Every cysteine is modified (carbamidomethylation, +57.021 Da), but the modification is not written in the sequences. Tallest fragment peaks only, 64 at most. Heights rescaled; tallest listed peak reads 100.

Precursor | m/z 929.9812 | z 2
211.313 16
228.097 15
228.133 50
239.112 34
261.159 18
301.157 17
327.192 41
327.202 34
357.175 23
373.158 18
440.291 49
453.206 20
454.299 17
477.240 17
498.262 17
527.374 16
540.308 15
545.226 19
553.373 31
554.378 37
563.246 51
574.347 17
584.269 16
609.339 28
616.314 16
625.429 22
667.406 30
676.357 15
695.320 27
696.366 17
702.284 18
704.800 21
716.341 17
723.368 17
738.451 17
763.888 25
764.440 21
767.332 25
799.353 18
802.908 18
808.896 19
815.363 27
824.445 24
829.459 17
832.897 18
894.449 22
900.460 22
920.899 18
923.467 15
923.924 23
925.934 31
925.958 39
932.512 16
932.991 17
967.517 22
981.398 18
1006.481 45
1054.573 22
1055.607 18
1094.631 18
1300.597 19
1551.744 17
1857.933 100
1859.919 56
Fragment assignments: 228.133 [b2], 327.202 [b3], 440.291 [b4], 454.299 [internal-QVIL], 545.226 [y5-18], 553.373 [b5], 563.246 [y5], 667.406 [b6], 738.451 [b7], 1006.481 [y10]
Sequences that fit:
1. VQVILNADGSVTVTDDGR (prob. 0.90)
Modifications: none
Elemental formula: C77H131N23O30
Monoisotopic mass: 1857.9432 Da
Mass error: +2.5 ppm
Bonds covered: 8 of 17
Protein match: DNA gyrase subunit B (gyrB, B8GXQ0)
Residues: 64-81
Organism: Caulobacter vibrioides
Measured neutral mass: 1857.948 Da
Order not fixed by the main ion series: V1-Q2, G9-V13, T14-R18

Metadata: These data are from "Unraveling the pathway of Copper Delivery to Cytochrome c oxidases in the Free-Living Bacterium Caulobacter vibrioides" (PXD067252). This one is from Caulobacter vibrioides NA1000. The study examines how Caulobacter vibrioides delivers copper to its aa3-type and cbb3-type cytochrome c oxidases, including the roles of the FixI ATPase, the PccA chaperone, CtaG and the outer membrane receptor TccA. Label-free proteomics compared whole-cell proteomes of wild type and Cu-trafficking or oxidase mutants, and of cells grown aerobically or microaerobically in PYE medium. Experimental condition: strain: NA1000; material: whole cells. Proteolytic enzyme: trypsin. The instrument used was timsTOF Pro.